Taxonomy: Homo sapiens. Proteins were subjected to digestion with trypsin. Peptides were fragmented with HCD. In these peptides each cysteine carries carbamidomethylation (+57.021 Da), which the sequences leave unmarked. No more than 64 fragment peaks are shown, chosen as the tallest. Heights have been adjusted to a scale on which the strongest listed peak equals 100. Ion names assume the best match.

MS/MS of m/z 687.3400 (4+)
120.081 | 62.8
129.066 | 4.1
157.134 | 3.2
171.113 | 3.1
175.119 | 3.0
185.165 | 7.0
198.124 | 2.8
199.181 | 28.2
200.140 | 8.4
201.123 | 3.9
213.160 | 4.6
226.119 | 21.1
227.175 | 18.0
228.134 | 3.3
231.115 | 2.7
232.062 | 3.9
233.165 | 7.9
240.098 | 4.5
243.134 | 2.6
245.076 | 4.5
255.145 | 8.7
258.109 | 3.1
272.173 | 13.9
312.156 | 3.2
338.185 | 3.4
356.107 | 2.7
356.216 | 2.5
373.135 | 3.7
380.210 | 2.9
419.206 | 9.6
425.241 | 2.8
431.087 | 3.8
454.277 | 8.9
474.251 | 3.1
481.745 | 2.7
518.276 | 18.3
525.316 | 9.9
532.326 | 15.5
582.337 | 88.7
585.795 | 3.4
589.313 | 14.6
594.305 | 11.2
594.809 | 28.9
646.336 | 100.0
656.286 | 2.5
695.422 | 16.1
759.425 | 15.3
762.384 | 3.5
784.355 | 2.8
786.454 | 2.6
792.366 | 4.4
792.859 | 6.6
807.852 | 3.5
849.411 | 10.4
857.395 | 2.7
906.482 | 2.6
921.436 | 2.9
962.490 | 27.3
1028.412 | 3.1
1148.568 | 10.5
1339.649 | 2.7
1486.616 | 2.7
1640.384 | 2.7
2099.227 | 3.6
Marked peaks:
175.119 → y1 +R
272.173 → y2 +P
419.206 → y3 +M[Oxidation]
518.276 → y4 +V
589.313 → y5 +A
646.336 → y6 +G
759.425 → y7 +L
380.210 → y7²⁺
906.482 → y8 +F
227.175 → b2 +LL
356.216 → b3 +E
1339.649 → b11
792.366 → b13²⁺ +ED
255.145 → y2-NH3
454.277 → y4-CH4SO
525.316 → y5-CH4SO
582.337 → y6-CH4SO
695.422 → y7-CH4SO
425.241 → b4-H2O
199.181 → a2
129.066 → int GA
171.113 → int LG
201.123 → int SL
228.134 → int GAV
240.098 → int QE-H2O
243.134 → int LE
245.076 → int ED
258.109 → int QE
373.135 → int QED
120.081 → F immonium
Best candidate: LLESLQENHFQEDEQFLGAVM[Oxidation]PR [very likely, 90%]
Mass error: +8.8 ppm
Protein match: Selenide, water dikinase 1 (SEPHS1, P49903)
Species: Homo sapiens
Neutral mass: 2745.331 Da
Residues the ladder does not order: S4-Q11, E12-D13, E14-Q15